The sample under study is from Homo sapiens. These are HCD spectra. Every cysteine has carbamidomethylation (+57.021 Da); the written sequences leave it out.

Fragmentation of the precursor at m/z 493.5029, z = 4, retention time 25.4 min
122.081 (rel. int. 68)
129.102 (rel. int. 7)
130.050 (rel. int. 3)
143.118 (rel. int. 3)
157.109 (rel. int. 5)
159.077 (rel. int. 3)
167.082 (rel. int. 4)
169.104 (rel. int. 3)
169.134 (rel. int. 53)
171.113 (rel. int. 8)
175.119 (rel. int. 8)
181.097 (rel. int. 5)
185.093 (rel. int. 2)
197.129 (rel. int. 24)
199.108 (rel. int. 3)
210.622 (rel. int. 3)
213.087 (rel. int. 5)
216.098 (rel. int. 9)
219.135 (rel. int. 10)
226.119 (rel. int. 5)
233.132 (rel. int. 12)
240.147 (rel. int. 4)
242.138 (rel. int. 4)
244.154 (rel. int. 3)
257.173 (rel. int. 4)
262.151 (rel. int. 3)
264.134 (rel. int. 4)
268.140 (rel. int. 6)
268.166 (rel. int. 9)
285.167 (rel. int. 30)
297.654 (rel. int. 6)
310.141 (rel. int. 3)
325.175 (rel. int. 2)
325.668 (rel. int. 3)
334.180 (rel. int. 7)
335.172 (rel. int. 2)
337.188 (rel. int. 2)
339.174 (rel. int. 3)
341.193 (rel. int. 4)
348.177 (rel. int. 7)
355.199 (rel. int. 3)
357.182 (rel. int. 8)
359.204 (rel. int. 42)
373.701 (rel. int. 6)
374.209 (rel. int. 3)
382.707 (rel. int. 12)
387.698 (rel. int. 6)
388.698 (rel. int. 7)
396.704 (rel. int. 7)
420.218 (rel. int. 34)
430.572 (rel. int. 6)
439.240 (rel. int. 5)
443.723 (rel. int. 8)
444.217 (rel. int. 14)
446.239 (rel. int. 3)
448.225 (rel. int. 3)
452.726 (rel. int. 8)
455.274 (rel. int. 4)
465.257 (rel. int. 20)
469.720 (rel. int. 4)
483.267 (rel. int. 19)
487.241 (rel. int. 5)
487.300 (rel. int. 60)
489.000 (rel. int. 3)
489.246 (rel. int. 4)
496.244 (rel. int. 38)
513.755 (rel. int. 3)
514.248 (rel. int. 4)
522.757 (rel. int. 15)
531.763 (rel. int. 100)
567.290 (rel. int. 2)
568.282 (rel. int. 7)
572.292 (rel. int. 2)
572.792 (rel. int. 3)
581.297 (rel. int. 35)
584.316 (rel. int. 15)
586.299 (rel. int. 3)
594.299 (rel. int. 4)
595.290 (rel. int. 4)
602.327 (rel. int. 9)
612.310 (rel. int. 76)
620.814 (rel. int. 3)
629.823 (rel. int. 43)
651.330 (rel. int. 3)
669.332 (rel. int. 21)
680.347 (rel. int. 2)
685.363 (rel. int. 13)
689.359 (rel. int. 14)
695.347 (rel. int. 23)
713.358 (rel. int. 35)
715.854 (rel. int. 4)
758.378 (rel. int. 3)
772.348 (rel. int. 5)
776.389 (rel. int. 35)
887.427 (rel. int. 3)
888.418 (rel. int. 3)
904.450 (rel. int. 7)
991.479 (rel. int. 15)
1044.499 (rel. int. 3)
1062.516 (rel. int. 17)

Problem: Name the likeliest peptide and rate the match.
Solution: RQPTETPVASQSSDKPSR [99%]

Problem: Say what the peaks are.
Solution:
mz,ion
143.12,internal-VA-28
157.11,y1-18
159.08,internal-AS
167.08,internal-PS-18
169.13,internal-PV-28
171.11,internal-VA
175.12,y1
181.10,internal-PT-18
185.09,internal-PS
197.13,internal-PV
199.11,internal-PT
216.10,internal-SQ
226.12,internal-QP
233.13,b4-18(2+)
242.14,b4(2+)
244.15,y4(2+)
257.17,a2
262.15,y2
268.14,b2-17
268.17,internal-PVA
285.17,b2
297.65,b5-18(2+)
341.19,y3-18
348.18,b6-18(2+)
355.20,internal-PVAS
357.18,b6(2+)
359.20,y3
388.70,y7(2+)
396.70,b7-18(2+)
420.22,y12(3+)
443.72,y8-18(2+)
444.22,y8-17(2+)
446.24,b8-18(2+)
452.73,y8(2+)
455.27,a4
465.26,b4-18
483.27,b4
487.24,y9-18(2+)
487.30,y4
489.00,p-18(4+)
489.25,p-17(4+)
496.24,y9(2+)
522.76,y10-18(2+)
531.76,y10(2+)
572.29,y11-18(2+)
572.79,y11-18(2+) M+1
581.30,y11(2+)
584.32,y5-18
594.30,b5-18
595.29,b5-17
602.33,y5
612.31,b5
620.81,y12-18(2+)
629.82,y12(2+)
680.35,y13(2+)
685.36,a6
689.36,y6
695.35,b6-18
713.36,b6
758.38,y7-18
776.39,y7
887.43,y8-17
904.45,y8
991.48,y9
1044.50,y10-18
1062.52,y10

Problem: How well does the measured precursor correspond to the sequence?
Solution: From the calculated m/z, 493.5027, an error of +0.4 ppm follows.

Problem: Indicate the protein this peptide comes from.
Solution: Cell division cycle-associated protein 3 (CDCA3, Q99618), residues 156 to 173.

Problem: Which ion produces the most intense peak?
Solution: m/z 531.763 is assigned as y10(2+), that is, the last 10 residues (ASQSSDKPSR), charge 2+.